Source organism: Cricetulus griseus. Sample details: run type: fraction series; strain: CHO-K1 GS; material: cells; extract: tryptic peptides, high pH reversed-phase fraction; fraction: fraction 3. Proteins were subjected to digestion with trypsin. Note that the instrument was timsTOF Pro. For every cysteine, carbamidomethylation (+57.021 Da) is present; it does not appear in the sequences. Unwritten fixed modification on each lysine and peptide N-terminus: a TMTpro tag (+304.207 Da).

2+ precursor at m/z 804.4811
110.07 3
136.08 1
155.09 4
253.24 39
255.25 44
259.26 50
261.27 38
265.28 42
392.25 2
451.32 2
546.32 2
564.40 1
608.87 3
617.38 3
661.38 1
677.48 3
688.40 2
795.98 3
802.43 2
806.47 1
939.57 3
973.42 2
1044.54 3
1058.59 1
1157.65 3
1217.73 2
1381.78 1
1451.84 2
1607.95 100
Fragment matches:
y(1): 451.32
y(2): 564.40
y(3): 677.48
y(9)^2+: 608.87
b(1): 392.25
b(3): 546.32
b(5): 688.40
b(6): 802.43
b(9): 1157.65
prec-17^2+: 795.98
prec: 1607.95
Peptide: SPGAANELLK
Estimated confidence: fairly high
Mods: only the fixed ones; Intensity explained: 34%; Bond coverage: 7 of 9; Species: Cricetulus griseus